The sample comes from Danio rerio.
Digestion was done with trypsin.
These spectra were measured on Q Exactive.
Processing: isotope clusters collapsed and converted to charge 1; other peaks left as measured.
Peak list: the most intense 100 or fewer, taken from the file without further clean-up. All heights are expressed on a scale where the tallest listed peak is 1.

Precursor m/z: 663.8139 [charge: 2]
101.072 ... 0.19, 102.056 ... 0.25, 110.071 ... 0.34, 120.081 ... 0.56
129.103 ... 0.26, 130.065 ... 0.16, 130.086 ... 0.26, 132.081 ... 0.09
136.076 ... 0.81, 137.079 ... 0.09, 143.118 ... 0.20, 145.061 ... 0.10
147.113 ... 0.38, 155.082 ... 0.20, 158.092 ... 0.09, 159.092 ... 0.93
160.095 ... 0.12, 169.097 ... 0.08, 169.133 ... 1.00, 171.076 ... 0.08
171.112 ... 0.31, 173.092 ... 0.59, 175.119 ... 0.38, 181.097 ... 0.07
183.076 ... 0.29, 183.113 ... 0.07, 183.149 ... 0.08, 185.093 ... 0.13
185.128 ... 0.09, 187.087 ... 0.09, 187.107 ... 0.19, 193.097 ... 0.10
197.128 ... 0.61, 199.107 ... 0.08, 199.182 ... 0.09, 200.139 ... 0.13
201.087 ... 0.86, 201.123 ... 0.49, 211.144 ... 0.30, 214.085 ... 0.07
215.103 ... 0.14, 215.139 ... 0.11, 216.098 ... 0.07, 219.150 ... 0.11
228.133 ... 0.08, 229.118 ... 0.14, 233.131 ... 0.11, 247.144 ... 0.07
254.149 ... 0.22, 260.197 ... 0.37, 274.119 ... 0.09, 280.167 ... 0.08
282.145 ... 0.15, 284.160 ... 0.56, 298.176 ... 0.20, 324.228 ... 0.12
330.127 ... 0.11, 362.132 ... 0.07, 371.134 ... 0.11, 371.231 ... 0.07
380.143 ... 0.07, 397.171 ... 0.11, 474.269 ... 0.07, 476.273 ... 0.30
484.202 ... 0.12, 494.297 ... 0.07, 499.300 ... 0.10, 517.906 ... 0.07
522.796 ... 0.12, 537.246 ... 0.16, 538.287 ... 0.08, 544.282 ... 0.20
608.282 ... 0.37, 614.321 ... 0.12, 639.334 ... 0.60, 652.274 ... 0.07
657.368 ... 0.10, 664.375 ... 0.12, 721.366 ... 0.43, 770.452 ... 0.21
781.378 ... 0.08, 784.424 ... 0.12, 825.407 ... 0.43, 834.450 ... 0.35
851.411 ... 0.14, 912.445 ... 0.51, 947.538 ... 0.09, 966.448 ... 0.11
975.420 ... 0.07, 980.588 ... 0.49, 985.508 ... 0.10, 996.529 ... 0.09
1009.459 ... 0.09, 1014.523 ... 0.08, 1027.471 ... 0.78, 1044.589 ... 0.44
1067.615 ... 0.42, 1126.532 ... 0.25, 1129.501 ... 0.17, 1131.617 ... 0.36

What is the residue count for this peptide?
It has 11 residues.

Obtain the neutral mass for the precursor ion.
1325.613 Da, where the mass equals 2 times (m/z − 1.00728).

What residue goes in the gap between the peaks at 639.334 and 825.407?
The residue mass of tryptophan (W) is 186.079, which matches the gap of 186.073.

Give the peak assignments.
a1: 102.056
y1-H2O: 129.103
y1-NH3: 130.086
immonium Y: 136.076
immonium Y isotope: 137.079
y1: 147.113
immonium W: 159.092
immonium W isotope: 160.095
a2: 173.092
b2-H2O: 183.076
b2: 201.087
y2: 260.197
b3-H2O: 282.145
int. YSE-H2O: 362.132
y3-H2O: 371.231
int. YSE: 380.143
b4-H2O: 397.171
y4: 476.273
b5-H2O: 484.202
y5: 639.334
y6: 825.407
y7: 912.445
y8-H2O: 1009.459
y8: 1027.471
y9: 1126.532

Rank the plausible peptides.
{"EAVDSWYSEIK": "very high, 99%"}

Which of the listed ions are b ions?
b2.

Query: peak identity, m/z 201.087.
The ion b2 gives the peak at m/z 201.087; it corresponds to the first 2 residues (EA), charge 1+.

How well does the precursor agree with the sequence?
We calculate m/z 663.8142, so the error is -0.5 ppm.